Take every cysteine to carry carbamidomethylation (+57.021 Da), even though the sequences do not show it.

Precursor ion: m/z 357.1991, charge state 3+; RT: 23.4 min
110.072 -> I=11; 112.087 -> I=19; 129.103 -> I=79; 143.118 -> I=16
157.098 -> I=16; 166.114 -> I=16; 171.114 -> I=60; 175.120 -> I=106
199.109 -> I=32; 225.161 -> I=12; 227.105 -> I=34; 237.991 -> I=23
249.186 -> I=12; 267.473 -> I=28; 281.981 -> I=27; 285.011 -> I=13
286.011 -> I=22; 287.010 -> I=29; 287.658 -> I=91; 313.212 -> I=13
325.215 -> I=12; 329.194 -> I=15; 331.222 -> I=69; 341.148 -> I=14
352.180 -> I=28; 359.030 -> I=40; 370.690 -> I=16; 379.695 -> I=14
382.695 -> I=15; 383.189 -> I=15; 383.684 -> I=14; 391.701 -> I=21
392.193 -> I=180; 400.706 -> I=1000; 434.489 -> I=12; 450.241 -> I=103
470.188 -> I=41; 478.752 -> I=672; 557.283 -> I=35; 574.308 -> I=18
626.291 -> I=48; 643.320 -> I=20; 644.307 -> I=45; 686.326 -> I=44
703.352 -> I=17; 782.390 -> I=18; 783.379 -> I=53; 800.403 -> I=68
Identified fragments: 112.087 -> imm. R-NH3 | 129.103 -> int(GV-CO) | 143.118 -> a2 | 157.098 -> int(GV) | 166.114 -> y2 2+ | 171.114 -> b2 | 175.120 -> y1 | 199.109 -> int(PE-CO) | 227.105 -> int(PE) | 267.473 -> y6 3+ | 287.658 -> y4 2+ | 313.212 -> y2-H2O | 331.222 -> y2 | 341.148 -> int(PEN) | 352.180 -> y5 2+ | 391.701 -> y6-H2O 2+ | 392.193 -> y6-NH3 2+ | 400.706 -> y6 2+ | 450.241 -> y7 2+ | 470.188 -> int(PENE) | 478.752 -> y8 2+ | 557.283 -> y4-NH3 | 574.308 -> y4 | 626.291 -> int(PENER) | 686.326 -> y5-NH3 | 703.352 -> y5 | 782.390 -> y6-H2O | 783.379 -> y6-NH3 | 800.403 -> y6
Possible sequences: {"LGVPENERR": "very strong"}
Modifications: none | Calculated monoisotopic mass: 1068.5676 Da | Matched intensity: 89% | Cleavages seen: 7 of 8 | From protein: Sodium/hydrogen exchanger 6 (SLC9A6, Q92581) | Position in protein: 549-557 | Neutral mass: 1068.575 Da

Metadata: organism=Homo sapiens. Spectra were acquired by HCD fragmentation.